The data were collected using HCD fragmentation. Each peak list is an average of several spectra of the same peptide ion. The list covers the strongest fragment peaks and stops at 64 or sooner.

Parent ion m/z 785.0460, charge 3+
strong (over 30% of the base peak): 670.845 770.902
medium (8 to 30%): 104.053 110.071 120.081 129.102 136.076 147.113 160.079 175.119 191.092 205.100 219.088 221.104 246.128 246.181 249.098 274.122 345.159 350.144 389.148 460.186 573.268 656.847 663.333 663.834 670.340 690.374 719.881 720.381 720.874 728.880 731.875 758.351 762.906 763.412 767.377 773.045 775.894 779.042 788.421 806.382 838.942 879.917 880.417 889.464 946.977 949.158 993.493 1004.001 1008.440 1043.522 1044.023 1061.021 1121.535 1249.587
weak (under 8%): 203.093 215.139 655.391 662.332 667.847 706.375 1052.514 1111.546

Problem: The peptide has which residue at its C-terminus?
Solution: That is arginine (R).

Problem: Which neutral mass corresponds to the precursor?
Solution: The value is 2352.116 Da, the product of (m/z − 1.00728) and 3.

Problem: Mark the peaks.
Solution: 175.12 is y1, 667.85 is y11++, 731.88 is y12++, 788.42 is y13++, 838.94 is y14++, 889.46 is y15++, 946.98 is y16++, 1004.00 is y17++, 1061.02 is y18++, 1111.55 is y19++, 1052.51 is y18-NH3++, 205.10 is a2, 779.04 is parent-H2O+++, 104.05 is immonium M

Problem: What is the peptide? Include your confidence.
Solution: MTNNDTTLQLSSVLNREC[Carbamidomethyl]TR [almost certain]

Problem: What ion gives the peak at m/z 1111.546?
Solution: The ion y19++ gives the peak at m/z 1111.546; it corresponds to the last 19 residues (TNNDTTLQLSSVLNRECTR), charge 2+.